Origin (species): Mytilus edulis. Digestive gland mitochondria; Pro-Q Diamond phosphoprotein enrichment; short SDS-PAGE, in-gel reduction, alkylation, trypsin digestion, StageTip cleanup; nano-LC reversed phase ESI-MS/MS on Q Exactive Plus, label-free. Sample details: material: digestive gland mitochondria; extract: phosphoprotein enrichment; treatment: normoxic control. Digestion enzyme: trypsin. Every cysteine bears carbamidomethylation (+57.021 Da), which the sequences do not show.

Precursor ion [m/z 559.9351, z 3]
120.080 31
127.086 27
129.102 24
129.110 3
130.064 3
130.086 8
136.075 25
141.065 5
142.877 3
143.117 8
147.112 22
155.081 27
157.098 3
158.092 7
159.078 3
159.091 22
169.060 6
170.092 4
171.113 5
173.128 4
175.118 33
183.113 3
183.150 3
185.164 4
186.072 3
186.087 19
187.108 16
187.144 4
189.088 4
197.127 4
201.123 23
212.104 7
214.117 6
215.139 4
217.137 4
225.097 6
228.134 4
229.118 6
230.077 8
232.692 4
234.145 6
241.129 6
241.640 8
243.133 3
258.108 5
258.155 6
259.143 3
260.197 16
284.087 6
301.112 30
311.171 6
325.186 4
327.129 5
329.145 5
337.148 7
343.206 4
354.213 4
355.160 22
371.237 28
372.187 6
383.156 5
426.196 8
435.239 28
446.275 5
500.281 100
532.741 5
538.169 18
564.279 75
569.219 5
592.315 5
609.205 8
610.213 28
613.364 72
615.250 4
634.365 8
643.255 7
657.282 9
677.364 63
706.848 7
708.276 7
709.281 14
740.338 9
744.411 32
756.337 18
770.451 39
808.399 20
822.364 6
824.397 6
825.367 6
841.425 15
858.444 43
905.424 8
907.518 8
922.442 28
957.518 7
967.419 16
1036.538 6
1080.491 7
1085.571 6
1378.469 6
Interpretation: ANDVEGAVNMLELM[Oxidation]R (99%)
Mods: oxidation on M14; Chemical formula: C68H116N20O25S2; Precursor error: -1.6 ppm; Share of listed intensity explained: 47%; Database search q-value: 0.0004; Order not fixed by the main ion series: A1-N2, V4-A7, L13-M14
Fragment assignments:
  500.28 y4-CH4SO
  564.28 y4
  613.36 y5-CH4SO
  677.36 y5
  858.44 y7-CH4SO
  175.12 y1
  301.11 b3
  435.24 y3
  371.24 y3-CH4SO
  922.44 y7
  808.40 y6
  186.09 b2
  756.34 b8
  657.28 b7
  905.42 y7-NH3
  957.52 y8-CH4SO
  158.09 a2
  284.09 b3-NH3
  169.06 b2-NH3
  1085.57 y10-CH4SO
  258.16 y2-CH4SO
  258.11 internal-EGA
  569.22 b6-NH3
  383.16 b4-NH3
  329.15 internal-NDV
  228.13 internal-GAV